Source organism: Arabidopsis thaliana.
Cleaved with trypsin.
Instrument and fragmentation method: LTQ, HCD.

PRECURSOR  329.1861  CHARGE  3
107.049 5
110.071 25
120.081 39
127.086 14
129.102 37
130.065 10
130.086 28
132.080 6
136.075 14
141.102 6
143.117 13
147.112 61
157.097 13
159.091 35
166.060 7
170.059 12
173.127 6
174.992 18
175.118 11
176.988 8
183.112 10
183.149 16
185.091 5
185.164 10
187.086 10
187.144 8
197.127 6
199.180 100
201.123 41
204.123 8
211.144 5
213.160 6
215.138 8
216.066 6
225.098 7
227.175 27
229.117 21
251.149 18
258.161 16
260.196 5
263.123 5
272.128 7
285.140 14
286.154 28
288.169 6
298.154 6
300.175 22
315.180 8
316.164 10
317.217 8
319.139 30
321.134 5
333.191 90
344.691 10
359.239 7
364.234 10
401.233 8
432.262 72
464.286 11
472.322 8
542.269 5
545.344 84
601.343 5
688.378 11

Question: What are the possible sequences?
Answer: {"SPLSHFGLK": "99%"}

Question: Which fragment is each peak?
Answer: {"Imm-H": 110.071, "Imm-F": 120.081, "y1-18": 129.102, "y1-17": 130.086, "y1": 147.112, "a2": 157.097, "b2": 185.091, "y2": 260.196, "y8^3+": 300.175, "y3": 317.217, "y6^2+": 344.691, "y7^2+": 401.233, "y4": 464.286, "y5": 601.343, "y6": 688.378}